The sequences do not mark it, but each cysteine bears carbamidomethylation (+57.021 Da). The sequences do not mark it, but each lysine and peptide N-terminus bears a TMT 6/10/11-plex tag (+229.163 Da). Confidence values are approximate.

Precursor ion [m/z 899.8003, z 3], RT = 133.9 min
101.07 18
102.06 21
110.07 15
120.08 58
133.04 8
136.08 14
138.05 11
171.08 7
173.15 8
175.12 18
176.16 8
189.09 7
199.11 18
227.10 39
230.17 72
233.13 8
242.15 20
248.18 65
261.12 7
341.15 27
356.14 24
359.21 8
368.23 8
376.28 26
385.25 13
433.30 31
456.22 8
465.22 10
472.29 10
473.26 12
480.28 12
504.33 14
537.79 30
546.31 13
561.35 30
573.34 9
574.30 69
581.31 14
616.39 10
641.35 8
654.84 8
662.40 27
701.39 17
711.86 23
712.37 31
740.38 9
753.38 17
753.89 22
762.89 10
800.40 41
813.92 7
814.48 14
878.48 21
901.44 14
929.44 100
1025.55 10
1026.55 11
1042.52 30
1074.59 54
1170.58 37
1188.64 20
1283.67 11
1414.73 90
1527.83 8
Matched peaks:
- 175.12: y1
- 385.25: y3
- 472.29: y4
- 573.34: y5
- 701.39: y6
- 814.48: y7
- 1074.59: y9
- 537.79: y9++
- 1188.64: y10
- 1414.73: y12
- 1527.83: y13
- 359.21: b1
- 473.26: b2
- 574.30: b3
- 800.40: b5
- 929.44: b6
- 1042.52: b7
- 1170.58: b8
- 1283.67: b9
- 368.23: y3-NH3
- 546.31: a3
- 901.44: a6
- 171.08: internal TS-H2O
- 189.09: internal TS
- 199.11: internal TP
- 227.10: internal PE
- 233.13: internal PY-CO
- 242.15: internal LQ
- 261.12: internal PY
- 341.15: internal PEN
- 356.14: internal PEE
- 101.07: immonium Q
- 102.06: immonium E
- 136.08: immonium Y
- 230.17: tag ion
Peptide matches:
1. ENTPEELQLPENPYLQTSPLR, probability 0.99
Theoretical neutral mass: 2696.3860 Da; Error: -2.6 ppm; Share of listed intensity explained: 63%; Protein: Cingulin-like protein 1 (Cgnl1, Q6AW69); Species: Mus musculus; Residues the ladder does not order: P4-E5, P10-E11, P13-Y14, P19-L20

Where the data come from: The origin of the sample is Mus musculus. Recorded for this sample: material: primary lung fibroblasts; tmt channels: control, hypoosmotic, hyperosmotic, low temperature, high temperature (duplicates) mixed in one run. Proteins were proteolysed with trypsin. Setup: Q Exactive, HCD.